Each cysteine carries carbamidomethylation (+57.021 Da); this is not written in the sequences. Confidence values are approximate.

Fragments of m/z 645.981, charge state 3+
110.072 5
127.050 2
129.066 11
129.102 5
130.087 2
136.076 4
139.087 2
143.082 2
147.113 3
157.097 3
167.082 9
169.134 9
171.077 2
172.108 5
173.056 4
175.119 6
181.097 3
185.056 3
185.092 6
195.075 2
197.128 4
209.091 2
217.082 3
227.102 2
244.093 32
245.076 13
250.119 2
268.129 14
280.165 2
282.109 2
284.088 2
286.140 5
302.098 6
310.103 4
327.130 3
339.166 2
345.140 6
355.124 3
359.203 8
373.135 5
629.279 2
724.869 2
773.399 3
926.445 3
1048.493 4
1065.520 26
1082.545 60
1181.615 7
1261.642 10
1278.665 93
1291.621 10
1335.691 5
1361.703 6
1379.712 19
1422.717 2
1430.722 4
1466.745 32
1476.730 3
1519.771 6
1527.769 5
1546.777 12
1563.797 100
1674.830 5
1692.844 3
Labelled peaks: 175.119 [y(1) +R] | 359.203 [y(3) +PS] | 1082.545 [y(9)] | 1181.615 [y(10) +V] | 1278.665 [y(11) +P] | 1379.712 [y(12) +T] | 1466.745 [y(13) +S] | 1563.797 [y(14) +P] | 1692.844 [y(15) +E] | 129.066 [b(2) +AG] | 244.093 [b(3) +D] | 373.135 [b(4) +E] | 1065.520 [y(9)-NH3] | 1261.642 [y(11)-NH3] | 1361.703 [y(12)-H2O] | 724.869 [y(13)-H2O²⁺] | 1546.777 [y(14)-NH3] | 773.399 [y(14)-H2O²⁺] | 1674.830 [y(15)-H2O] | 355.124 [b(4)-H2O] | 345.140 [a(4)] | 157.097 [internal PS-CO] | 167.082 [internal PS-H2O] | 169.134 [internal PV-CO] | 173.056 [internal GD] | 185.092 [internal PS] | 197.128 [internal PV] | 209.091 [internal EP-H2O] | 217.082 [internal DE-CO] | 227.102 [internal EP] | 245.076 [internal DE] | 268.129 [internal PST-H2O] | 284.088 [internal GDE-H2O] | 286.140 [internal PST] | 302.098 [internal GDE]
Putative peptide: AGDEPSTPVPNNNQRPSR (near certain)
Chemical formula: C78H126N28O30; Calculated mass: 1934.9195 Da; Cleavages seen: 10 of 17; Order not shown by the fragments: A1-G2, P10-R15, P16-S17

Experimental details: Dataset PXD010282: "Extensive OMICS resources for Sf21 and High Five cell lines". The study's record names Spodoptera frugiperda and Trichoplusia ni. Sample details: strain: Sf21; material: cells; extract: tryptic peptides, high pH reversed-phase prefractionated; method: MaxQuant Andromeda peak list, HCD FTMS. The protease used was trypsin. Charge deconvolution was applied to those fragments whose charge was readable.